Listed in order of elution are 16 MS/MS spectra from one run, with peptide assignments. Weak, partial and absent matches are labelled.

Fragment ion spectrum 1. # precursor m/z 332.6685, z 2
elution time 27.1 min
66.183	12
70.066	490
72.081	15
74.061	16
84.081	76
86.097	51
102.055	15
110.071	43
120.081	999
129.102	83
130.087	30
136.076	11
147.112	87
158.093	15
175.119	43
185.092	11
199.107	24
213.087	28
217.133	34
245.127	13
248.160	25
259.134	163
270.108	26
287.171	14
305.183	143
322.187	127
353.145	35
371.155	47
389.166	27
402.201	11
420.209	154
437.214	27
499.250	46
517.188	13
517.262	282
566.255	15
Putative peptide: unidentified

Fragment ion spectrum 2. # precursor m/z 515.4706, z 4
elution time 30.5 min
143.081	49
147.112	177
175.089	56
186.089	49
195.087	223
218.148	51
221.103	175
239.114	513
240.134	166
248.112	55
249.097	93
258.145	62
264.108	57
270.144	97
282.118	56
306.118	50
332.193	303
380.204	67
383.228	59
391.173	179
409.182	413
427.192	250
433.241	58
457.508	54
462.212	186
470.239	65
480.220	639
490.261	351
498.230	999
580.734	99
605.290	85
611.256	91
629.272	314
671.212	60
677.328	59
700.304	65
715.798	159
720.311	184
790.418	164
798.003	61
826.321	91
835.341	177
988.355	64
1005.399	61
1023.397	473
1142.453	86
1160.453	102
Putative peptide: none found

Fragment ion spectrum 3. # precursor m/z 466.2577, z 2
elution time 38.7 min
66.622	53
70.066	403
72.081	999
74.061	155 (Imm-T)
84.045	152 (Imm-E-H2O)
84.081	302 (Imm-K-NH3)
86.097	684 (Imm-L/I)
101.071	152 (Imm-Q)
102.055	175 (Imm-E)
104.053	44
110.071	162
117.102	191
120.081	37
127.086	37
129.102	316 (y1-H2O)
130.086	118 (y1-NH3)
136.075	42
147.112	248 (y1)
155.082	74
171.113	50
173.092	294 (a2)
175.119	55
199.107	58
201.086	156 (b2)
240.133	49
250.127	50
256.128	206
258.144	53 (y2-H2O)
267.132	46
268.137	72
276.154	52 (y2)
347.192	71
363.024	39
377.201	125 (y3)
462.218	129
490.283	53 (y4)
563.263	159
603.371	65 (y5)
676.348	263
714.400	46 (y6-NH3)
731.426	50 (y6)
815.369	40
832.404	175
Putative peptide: AEQIITEK
How sure: near certain

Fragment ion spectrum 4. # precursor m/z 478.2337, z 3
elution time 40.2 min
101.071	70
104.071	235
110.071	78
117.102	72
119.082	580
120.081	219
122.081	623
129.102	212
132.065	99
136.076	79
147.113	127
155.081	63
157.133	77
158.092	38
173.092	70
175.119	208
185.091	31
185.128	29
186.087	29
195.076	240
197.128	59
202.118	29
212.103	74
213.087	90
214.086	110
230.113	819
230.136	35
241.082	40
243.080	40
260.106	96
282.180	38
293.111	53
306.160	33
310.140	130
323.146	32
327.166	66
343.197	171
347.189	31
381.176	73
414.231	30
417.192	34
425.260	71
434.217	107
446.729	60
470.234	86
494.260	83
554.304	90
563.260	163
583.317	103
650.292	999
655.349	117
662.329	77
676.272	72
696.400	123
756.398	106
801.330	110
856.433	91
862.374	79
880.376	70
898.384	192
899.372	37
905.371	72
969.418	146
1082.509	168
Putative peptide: no peptide assigned

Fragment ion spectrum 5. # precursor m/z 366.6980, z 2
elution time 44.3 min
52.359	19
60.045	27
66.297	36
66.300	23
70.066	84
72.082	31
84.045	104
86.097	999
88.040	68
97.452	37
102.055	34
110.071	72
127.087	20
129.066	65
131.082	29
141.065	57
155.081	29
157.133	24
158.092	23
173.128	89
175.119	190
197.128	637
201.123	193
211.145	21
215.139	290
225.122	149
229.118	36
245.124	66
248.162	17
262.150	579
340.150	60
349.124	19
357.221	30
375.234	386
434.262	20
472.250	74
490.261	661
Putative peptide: none found

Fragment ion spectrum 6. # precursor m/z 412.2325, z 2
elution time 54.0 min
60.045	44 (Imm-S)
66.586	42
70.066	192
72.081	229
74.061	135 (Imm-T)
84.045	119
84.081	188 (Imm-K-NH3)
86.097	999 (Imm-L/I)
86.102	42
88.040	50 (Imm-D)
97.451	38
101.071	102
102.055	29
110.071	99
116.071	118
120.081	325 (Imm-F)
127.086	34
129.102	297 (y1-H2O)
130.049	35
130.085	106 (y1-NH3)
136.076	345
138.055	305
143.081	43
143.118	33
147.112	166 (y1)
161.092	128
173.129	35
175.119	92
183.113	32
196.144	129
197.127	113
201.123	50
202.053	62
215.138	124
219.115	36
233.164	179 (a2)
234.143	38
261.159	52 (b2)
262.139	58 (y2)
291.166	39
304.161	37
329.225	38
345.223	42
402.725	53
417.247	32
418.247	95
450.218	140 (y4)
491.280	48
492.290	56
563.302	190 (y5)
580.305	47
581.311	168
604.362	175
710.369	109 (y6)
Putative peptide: IFISTDK
How sure: very likely

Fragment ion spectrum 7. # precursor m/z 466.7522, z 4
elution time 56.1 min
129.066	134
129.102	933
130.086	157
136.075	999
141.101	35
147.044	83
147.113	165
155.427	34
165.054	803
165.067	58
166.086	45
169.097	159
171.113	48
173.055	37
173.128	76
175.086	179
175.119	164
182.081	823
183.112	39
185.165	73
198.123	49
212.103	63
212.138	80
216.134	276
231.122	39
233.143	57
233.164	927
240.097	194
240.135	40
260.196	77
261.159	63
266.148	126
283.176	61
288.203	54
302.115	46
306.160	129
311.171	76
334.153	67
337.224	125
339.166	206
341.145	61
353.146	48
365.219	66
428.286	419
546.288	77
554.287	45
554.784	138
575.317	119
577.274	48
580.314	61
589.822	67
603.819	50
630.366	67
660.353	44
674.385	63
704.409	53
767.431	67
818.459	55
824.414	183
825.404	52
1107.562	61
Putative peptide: no peptide assigned

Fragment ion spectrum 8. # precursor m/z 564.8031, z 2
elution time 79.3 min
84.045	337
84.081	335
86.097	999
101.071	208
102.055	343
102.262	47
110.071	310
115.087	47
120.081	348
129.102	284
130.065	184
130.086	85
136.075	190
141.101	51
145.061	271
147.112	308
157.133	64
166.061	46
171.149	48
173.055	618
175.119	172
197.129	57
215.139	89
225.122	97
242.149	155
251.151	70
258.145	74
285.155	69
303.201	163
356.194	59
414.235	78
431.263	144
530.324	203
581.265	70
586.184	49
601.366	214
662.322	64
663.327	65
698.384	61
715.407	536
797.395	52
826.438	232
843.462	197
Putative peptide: unidentified

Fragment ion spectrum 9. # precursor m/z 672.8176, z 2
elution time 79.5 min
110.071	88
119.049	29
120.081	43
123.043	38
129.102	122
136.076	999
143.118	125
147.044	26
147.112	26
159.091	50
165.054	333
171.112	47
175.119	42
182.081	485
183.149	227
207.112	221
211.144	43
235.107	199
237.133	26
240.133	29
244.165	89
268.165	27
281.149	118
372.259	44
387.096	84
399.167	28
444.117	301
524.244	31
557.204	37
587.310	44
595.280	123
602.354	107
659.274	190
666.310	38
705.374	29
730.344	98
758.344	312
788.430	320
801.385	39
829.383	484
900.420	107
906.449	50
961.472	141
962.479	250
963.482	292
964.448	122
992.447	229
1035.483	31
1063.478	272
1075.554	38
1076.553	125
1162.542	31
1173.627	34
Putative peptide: unidentified

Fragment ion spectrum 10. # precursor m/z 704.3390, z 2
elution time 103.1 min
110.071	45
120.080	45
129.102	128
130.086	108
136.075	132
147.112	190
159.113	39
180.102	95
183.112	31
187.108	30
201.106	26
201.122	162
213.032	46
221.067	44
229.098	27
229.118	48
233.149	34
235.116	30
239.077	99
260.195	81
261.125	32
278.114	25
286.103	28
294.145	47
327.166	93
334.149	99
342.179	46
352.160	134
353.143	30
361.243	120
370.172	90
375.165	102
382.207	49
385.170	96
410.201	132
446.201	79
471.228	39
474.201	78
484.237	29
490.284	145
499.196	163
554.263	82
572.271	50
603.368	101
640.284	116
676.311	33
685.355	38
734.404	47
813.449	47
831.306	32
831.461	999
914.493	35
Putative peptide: unidentified

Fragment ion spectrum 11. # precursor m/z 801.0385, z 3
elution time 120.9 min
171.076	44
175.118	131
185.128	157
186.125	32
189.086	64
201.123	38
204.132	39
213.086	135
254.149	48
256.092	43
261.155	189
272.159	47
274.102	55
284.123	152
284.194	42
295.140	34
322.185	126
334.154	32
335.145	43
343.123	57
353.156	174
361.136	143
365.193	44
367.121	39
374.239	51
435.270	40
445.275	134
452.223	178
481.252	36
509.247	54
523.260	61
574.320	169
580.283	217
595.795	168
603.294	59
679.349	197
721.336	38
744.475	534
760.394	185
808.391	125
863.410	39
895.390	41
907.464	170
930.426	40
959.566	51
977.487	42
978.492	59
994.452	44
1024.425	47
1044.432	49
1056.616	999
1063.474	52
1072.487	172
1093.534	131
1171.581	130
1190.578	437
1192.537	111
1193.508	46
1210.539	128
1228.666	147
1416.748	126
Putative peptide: unknown

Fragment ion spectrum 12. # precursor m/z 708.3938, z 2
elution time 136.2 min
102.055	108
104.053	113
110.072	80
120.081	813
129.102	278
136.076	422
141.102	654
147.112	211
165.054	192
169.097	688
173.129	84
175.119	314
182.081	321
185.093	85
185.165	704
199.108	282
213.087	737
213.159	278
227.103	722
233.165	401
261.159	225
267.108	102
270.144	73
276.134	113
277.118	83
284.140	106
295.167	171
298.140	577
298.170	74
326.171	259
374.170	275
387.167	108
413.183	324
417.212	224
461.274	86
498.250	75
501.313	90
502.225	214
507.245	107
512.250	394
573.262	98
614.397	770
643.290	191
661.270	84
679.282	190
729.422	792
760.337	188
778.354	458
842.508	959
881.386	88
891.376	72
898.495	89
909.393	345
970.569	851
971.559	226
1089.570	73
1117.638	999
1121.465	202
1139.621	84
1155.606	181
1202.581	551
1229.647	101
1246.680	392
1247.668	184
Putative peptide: no reliable match

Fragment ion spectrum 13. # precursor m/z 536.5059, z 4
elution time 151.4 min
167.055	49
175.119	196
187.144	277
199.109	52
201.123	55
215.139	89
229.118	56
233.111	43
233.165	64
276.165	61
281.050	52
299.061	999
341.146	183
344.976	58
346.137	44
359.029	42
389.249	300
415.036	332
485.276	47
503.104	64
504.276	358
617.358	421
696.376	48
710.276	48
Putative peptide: unknown

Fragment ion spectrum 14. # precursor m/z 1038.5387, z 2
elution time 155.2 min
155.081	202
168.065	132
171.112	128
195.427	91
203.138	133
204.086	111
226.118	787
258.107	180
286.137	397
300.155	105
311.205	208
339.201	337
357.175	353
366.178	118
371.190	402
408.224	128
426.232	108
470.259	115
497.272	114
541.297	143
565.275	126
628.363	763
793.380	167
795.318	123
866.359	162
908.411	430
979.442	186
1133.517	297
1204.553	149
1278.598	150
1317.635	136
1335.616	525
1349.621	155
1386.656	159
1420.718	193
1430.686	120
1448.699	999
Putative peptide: no reliable match

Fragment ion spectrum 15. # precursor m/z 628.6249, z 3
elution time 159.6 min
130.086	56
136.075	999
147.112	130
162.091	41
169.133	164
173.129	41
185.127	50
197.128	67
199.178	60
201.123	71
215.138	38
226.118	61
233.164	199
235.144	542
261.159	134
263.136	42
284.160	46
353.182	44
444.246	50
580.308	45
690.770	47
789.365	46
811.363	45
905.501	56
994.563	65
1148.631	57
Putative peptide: none found

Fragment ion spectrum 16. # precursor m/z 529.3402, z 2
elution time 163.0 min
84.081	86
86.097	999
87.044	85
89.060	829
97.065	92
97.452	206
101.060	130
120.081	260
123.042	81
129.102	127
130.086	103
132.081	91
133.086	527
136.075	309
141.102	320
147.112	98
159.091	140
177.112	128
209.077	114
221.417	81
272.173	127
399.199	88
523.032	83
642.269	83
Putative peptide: unassigned

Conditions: For digestion, trypsin was used. MS/MS acquired on Q Exactive Plus.